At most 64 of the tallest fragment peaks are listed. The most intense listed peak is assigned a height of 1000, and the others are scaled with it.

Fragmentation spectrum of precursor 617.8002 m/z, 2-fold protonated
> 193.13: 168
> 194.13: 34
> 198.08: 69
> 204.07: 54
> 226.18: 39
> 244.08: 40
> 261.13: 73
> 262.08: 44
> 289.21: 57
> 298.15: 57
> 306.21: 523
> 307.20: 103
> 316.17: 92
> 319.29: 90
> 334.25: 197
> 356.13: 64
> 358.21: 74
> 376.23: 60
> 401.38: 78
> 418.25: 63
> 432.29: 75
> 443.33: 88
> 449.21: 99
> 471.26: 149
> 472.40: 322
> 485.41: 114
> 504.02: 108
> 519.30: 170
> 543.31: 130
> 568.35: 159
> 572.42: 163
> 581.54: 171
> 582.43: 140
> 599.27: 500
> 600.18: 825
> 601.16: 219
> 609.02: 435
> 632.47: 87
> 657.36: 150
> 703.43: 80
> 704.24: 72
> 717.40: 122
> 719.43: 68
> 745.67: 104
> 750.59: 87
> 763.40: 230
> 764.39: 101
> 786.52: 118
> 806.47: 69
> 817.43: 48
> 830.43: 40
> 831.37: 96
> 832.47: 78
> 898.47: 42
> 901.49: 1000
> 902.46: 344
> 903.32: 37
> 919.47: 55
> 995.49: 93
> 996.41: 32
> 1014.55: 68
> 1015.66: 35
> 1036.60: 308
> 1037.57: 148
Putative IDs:
#1 [Carbamidomethyl]-YIDENAPDLK | 70%
Precursor neutral mass: 1233.586 Da
Fragment ions: 901.49 (y8) | 306.21 (a2) | 609.02 (prec-H2O²⁺) | 902.46 (y8 13C) | 472.40 (y4) | 763.40 (b6) | 334.25 (b2) | 193.13 (a1) | 657.36 (y6) | 543.31 (y5) | 786.52 (y7) | 764.39 (b6 13C) | 449.21 (b3) | 316.17 (b2-H2O) | 358.21 (y3-NH3) | 1014.55 (y9) | 1015.66 (y9 13C)

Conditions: The biological material was derived from Saccharomyces cerevisiae. The sample: material: Snf2-GFP affinity purification; extract: GFP nanobody pull-down, in-gel trypsin digest. Digested with trypsin. Instrument of acquisition: Orbitrap Fusion. Fragments were measured at unit resolution, so match them within 0.5 m/z.